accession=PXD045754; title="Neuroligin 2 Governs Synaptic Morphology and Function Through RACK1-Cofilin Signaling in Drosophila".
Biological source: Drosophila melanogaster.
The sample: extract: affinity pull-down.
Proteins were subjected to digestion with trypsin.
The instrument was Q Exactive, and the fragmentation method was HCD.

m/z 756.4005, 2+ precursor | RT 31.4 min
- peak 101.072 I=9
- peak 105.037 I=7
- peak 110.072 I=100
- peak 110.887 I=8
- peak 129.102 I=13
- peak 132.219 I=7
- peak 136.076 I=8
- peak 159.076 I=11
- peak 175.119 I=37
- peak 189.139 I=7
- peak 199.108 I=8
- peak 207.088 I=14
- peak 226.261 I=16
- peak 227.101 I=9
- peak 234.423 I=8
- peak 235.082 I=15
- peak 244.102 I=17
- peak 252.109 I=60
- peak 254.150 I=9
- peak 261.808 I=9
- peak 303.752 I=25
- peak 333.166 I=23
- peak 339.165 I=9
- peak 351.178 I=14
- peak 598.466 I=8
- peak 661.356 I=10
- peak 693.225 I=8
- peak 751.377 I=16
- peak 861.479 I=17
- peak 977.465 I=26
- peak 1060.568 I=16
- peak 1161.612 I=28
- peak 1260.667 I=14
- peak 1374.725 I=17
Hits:
1. HNVTAQSISGTGALR (secure)
Mods: none
Monoisotopic mass: 1510.7852 Da
Precursor error: +0.8 ppm
Share of listed intensity explained: 66%
Precursor neutral mass: 1510.786 Da
Order not fixed by the main ion series: A5-Q6, S7-I8, S9-L14
Peak assignments: 175.119 (y1) | 661.356 (y7) | 861.479 (y9) | 1060.568 (y11) | 1161.612 (y12) | 1260.667 (y13) | 1374.725 (y14) | 252.109 (b2) | 351.178 (b3) | 235.082 (b2-NH3) | 333.166 (b3-H2O) | 977.465 (b10-H2O) | 159.076 (internal-GT) | 101.072 (imm(Q)) | 110.072 (imm(H))